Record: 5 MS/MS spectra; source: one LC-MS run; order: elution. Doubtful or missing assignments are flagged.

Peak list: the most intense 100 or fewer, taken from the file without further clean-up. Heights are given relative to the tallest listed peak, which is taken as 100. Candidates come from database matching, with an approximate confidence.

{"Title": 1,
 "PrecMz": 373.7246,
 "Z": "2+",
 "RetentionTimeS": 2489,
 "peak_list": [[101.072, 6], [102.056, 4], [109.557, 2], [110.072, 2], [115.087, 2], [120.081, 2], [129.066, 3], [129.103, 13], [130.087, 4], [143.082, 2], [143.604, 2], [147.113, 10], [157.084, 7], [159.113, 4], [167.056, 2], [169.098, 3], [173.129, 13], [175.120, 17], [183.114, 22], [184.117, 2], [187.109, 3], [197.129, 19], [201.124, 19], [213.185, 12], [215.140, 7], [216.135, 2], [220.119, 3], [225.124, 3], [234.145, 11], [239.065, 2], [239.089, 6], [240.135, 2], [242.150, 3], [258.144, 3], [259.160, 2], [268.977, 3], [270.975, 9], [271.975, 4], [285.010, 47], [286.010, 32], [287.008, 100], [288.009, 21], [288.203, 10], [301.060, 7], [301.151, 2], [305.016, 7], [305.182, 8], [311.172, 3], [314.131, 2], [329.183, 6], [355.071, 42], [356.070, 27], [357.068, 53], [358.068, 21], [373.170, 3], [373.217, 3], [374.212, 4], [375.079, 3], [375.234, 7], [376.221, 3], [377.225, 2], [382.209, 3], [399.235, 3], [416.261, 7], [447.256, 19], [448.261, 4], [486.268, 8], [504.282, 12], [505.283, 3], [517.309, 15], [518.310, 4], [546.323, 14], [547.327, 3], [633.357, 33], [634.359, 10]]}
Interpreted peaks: y1 147.113 | y2 234.145 | y3 305.182 | y4 376.221 | y5 447.256 | y6 546.323 | y7 633.357 | b2 201.124 | y1-H2O 129.103 | y1-NH3 130.087 | y2-H2O 216.135 | b2-H2O 183.114 | a2 173.129 | internal SVA-H2O 240.135 | internal VAA 242.150 | internal SVA 258.144 | internal AAAS 301.151 | internal SVAA 329.183 | b2-H2O M+1 184.117 | y5 M+1 448.261 | y6 M+1 547.327 | y7 M+1 634.359
Peptide: ISVAAASK (prob. 99%)
Mods: none
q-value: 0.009
Measured neutral mass: 745.435 Da

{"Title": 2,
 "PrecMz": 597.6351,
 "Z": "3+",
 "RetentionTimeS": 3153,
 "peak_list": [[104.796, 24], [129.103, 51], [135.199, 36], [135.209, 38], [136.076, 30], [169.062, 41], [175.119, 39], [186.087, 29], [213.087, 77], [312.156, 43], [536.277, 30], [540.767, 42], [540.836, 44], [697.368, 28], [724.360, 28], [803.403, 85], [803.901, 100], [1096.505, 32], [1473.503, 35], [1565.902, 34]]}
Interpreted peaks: y1 175.119 | y5 724.360 | y11 2+ 697.368 | y13 2+ 803.403 | b2 186.087 | b2-NH3 169.062 | internal PDV 312.156 | imm(Y) 136.076 | y13 2+ M+1 803.901
Peptide: GQPDVVVKEDEEYKR (prob. 90%)
Mods: none
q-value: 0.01
Measured neutral mass: 1789.883 Da

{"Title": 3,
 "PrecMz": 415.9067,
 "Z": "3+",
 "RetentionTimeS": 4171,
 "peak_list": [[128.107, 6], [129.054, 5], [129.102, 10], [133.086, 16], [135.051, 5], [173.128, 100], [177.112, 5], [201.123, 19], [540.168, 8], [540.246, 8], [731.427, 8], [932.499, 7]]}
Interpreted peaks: y6 731.427 | y8 932.499 | b2 201.123 | y1-H2O 129.102 | a2 173.128
Peptide: SLLSNLDEVKK (prob. 85%)
Mods: none
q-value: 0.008
Measured neutral mass: 1244.698 Da

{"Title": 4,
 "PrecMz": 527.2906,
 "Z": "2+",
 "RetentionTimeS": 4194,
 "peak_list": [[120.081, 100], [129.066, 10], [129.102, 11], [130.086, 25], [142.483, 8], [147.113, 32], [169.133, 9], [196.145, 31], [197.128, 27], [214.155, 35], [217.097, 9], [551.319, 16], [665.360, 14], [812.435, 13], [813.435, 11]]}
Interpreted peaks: y1 147.113 | y5 551.319 | y6 665.360 | y7 812.435 | y1-H2O 129.102 | y1-NH3 130.086 | a2 214.155 | imm(F) 120.081 | y7 M+1 813.435
Peptide: QIFNGTFVK (prob. 95%)
Mods: none
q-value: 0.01
Measured neutral mass: 1052.567 Da

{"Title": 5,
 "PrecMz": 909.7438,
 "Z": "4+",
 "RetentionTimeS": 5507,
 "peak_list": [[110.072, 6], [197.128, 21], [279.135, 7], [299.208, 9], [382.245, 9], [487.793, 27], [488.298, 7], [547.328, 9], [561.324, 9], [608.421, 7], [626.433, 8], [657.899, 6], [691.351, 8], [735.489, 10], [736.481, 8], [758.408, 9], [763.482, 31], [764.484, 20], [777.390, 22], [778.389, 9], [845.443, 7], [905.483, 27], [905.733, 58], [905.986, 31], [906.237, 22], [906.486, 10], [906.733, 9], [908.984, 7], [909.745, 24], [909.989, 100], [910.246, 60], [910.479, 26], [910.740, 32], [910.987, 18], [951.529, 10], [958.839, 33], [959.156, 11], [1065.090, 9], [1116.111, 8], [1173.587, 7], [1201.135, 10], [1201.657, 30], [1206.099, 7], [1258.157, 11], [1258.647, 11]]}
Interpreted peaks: no ion series assigned
Peptide: not identified
Measured neutral mass: 3634.946 Da

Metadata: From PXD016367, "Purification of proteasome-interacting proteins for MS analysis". The analysed material came from Homo sapiens. The study screens for proteins that interact with the proteasome in human HCT116 cells. Cells with an endogenous PSMD6-EGFP-3xFLAG knock-in and untagged wild-type cells were formaldehyde cross-linked, and proteasome complexes were affinity-purified with anti-FLAG beads for LC-MS/MS, with wild type as the background control. Experimental condition: strain: HCT116; material: cells; treatment: formaldehyde cross-linking 0.2%; extract: anti-FLAG pull-down, FLAG peptide elution. The peptides result from digestion with trypsin. The mass spectrometer used was Q Exactive, with HCD as the fragmentation method.